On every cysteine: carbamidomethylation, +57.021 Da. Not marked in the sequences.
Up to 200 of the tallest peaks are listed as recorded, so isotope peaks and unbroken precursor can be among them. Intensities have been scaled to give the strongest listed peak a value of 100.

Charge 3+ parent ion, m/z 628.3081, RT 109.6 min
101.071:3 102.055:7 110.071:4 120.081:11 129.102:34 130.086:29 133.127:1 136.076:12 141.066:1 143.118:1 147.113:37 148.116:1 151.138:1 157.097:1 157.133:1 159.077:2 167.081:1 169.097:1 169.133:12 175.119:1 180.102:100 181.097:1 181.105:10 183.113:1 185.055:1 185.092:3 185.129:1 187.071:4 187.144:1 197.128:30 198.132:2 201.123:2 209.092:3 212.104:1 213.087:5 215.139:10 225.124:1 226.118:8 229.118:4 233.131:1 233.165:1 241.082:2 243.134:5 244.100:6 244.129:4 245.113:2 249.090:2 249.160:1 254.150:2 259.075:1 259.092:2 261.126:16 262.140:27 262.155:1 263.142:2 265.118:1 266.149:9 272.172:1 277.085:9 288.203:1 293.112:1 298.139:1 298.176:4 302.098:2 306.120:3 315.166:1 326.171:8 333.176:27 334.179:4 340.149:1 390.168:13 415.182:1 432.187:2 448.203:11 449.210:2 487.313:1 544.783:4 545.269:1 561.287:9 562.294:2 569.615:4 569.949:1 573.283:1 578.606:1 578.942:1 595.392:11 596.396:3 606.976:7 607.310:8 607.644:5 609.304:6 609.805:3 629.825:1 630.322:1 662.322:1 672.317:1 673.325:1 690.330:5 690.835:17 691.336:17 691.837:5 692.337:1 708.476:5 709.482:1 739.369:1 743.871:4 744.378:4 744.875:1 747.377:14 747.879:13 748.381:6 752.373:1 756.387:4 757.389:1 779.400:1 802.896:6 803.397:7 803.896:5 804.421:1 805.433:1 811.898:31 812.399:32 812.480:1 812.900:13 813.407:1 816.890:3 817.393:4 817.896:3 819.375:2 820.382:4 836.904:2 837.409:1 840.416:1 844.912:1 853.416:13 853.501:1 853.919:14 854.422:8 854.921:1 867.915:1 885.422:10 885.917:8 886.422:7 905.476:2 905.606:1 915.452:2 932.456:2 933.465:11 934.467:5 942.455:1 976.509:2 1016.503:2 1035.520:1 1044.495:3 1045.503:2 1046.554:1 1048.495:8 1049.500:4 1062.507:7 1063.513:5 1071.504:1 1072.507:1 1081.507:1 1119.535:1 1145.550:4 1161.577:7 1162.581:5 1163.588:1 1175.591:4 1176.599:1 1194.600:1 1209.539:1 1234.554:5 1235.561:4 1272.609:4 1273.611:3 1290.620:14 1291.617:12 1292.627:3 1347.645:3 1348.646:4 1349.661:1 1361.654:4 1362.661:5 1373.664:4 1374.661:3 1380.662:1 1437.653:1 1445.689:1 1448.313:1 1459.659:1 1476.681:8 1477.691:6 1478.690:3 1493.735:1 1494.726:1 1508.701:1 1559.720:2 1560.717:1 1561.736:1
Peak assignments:
m/z 102.055: Imm-E
m/z 129.102: y1-H2O
m/z 130.086: y1-NH3
m/z 136.076: Imm-Y
m/z 147.113: y1
m/z 148.116: y1 isotope
m/z 197.128: b2-CH4SO
m/z 198.132: b2-CH4SO isotope
m/z 233.131: a2
m/z 244.129: y2-H2O
m/z 245.113: y2-NH3
m/z 261.126: b2
m/z 262.140: y2
m/z 263.142: y2 isotope
m/z 302.098: int DAD
m/z 315.166: y3-H2O
m/z 326.171: b3-CH4SO
m/z 333.176: y3
m/z 334.179: y3 isotope
m/z 390.168: b3
m/z 415.182: int LDAD
m/z 448.203: y4
m/z 449.210: y4 isotope
m/z 544.783: y9²⁺
m/z 561.287: y5
m/z 562.294: int LYER
m/z 606.976: p-CH4SO³⁺
m/z 607.310: p-CH4SO³⁺ isotope
m/z 607.644: p-CH4SO³⁺ 2nd isotope
m/z 609.304: y10²⁺
m/z 609.805: y10²⁺ isotope
m/z 672.317: y6-H2O
m/z 690.330: y6
m/z 690.835: y11²⁺
m/z 691.336: y11²⁺ isotope
m/z 691.837: y11²⁺ 2nd isotope
m/z 692.337: y11²⁺ 3rd isotope
m/z 747.377: y12²⁺
m/z 747.879: y12²⁺ isotope
m/z 748.381: y12²⁺ 2nd isotope
m/z 802.896: y13-H2O²⁺
m/z 803.397: y13-H2O²⁺ isotope
m/z 803.896: y13-H2O²⁺ 2nd isotope
m/z 811.898: y13²⁺
m/z 812.399: y13²⁺ isotope
m/z 812.900: y13²⁺ 2nd isotope
m/z 813.407: y13²⁺ 3rd isotope
m/z 819.375: y7
m/z 853.416: y14-CH4SO²⁺
m/z 853.919: y14-CH4SO²⁺ isotope
m/z 854.422: y14-CH4SO²⁺ 2nd isotope
m/z 854.921: y14-CH4SO²⁺ 3rd isotope
m/z 885.422: y14²⁺
m/z 885.917: y14²⁺ isotope
m/z 886.422: y14²⁺ 2nd isotope
m/z 932.456: y8
m/z 1362.661: y11-H2O
m/z 1380.662: y11
m/z 1493.735: y12
m/z 1494.726: y12 isotope
Candidate sequences: {"LM[+15.9949]ELYERLEELDADK": "99%"}
Theoretical neutral mass: 1881.9030 Da
Error: -0.3 ppm
Explained intensity: 53%
Source protein: ATP-binding cassette sub-family F member 2 (ABCF2, Q9UG63)
Precursor neutral mass: 1881.902 Da
Stretches of unproven order: none

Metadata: Sample from Homo sapiens. Sample details: material: T lymphocyte nuclei; extract: TiO2 phosphopeptide enrichment; silac mix: resting vs IL-2 stimulated 5 min. The proteins were cleaved with trypsin. Peptide fragmentation: HCD.